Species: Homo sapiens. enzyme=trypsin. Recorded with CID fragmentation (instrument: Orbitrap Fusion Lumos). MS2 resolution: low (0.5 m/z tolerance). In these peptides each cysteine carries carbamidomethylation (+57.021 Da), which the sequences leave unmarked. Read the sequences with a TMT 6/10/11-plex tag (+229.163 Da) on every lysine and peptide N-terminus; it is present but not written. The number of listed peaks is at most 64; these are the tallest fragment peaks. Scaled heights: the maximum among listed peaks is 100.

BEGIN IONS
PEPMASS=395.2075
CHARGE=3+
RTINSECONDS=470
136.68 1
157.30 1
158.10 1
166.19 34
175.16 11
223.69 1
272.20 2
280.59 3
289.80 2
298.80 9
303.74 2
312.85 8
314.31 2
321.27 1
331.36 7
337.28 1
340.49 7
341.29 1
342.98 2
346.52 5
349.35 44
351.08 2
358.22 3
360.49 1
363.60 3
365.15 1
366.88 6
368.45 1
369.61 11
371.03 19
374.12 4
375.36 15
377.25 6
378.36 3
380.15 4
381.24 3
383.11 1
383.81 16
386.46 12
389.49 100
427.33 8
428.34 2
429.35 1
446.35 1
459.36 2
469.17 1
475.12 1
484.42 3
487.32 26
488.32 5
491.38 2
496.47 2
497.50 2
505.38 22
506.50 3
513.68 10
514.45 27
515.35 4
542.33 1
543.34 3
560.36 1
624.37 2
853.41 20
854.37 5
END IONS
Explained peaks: y1 (175.16), y2 (331.36), y2 2+ (166.19), y4 2+ (280.59), y5 2+ (349.35), b1 (358.22), b2 (487.32), b3 2+ (312.85), b4 2+ (369.61), b5 (853.41), b5 2+ (427.33), b6 2+ (505.38), y2-NH3 (314.31), y4-NH3 (543.34), a2 (459.36), precursor-H2O 3+ (389.49), b2 isotope (488.32), b5 isotope (854.37)
Peptide call: QEHNDRR
How sure: near certain
Alternative assignments: none close
Elemental formula: C44[13C]4H79N18[15N]O16; Precursor error: -4.2 ppm; Backbone bonds with an ion: 6 of 6; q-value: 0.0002; From protein: Presenilin-1 (PSEN1, P49768); Measured neutral mass: 1182.601 Da; Order not shown by the fragments: none